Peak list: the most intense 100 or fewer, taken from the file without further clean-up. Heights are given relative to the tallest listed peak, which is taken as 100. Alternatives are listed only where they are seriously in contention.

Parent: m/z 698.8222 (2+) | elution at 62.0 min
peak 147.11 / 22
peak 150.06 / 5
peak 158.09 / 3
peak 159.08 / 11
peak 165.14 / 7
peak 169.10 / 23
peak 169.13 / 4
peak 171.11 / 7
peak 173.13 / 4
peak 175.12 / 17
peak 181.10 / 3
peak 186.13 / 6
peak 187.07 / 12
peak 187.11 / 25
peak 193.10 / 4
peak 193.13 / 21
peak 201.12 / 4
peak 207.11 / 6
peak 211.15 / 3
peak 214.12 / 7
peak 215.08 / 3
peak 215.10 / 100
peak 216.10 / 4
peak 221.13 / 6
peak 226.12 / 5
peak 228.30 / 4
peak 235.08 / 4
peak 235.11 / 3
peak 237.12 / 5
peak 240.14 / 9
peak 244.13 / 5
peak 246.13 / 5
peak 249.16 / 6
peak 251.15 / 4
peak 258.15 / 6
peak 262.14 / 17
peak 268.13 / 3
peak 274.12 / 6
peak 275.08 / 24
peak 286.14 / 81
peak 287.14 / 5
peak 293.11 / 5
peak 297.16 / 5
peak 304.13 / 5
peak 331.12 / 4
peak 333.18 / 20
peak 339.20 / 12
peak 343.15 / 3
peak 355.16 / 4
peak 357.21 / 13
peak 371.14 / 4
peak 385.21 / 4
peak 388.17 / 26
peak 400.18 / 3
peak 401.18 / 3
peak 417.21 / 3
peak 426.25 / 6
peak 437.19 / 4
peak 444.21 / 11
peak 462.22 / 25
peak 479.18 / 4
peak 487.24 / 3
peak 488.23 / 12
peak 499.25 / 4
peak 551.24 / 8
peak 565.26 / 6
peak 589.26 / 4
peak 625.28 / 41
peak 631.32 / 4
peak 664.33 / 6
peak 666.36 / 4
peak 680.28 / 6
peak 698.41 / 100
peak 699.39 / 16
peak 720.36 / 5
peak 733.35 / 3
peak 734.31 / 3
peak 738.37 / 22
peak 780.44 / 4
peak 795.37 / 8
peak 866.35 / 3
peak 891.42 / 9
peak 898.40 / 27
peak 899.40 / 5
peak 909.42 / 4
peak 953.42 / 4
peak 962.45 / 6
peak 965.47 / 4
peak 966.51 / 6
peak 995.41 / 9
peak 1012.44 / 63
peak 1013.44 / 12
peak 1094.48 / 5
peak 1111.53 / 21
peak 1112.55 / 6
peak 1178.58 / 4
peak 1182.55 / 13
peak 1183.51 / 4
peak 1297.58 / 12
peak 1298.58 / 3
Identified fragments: 147.11 -> y1 +K, 262.14 -> y2 +D, 333.18 -> y3 +A, 462.22 -> y4 +E, 625.28 -> y5 +Y, 738.37 -> y6 +L, 898.40 -> y7 +C[Carbamidomethyl], 1012.44 -> y8 +N, 1182.55 -> y10 +AV, 1297.58 -> y11 +D, 215.10 -> b2 +VD, 286.14 -> b3 +A, 385.21 -> b4 +V, 499.25 -> b5 +N, 244.13 -> y2-H2O, 444.21 -> y4-H2O, 720.36 -> y6-H2O, 995.41 -> y8-NH3, 1094.48 -> y9-NH3, 268.13 -> b3-H2O, 187.11 -> a2, 258.15 -> a3, 159.08 -> int. DA-CO, 171.11 -> int. AV, 186.13 -> int. VN-CO, 187.07 -> int. DA, 214.12 -> int. VN, 246.13 -> int. C[Carbamidomethyl]L-CO, 274.12 -> int. C[Carbamidomethyl]L, 275.08 -> int. NC[Carbamidomethyl], 293.11 -> int. YE, 388.17 -> int. NC[Carbamidomethyl]L, 400.18 -> int. DAVN, 437.19 -> int. C[Carbamidomethyl]LY, 479.18 -> int. YEAD, 487.24 -> int. VNC[Carbamidomethyl]L, 287.14 -> b3 iso1, 899.40 -> y7 iso1, 1013.44 -> y8 iso1, 1298.58 -> y11 iso1
Interpretation: VDAVNC[Carbamidomethyl]LYEADK, confident, 99%
Molecular formula: C59H93N15O22S; Theoretical neutral mass: 1395.6340 Da; Share of listed intensity explained: 59%; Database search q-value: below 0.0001; Taxon: Bombyx mori; Residues whose order the peaks leave open: none

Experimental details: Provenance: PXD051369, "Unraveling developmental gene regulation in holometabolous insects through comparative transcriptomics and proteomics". Sample species: Bombyx mori. Sample details: material: whole animal; time: pupa, day 3 post-pupation; stage: pupa. Proteins were subjected to digestion with trypsin. Fragmentation by HCD; spectra measured on Orbitrap Exploris 480.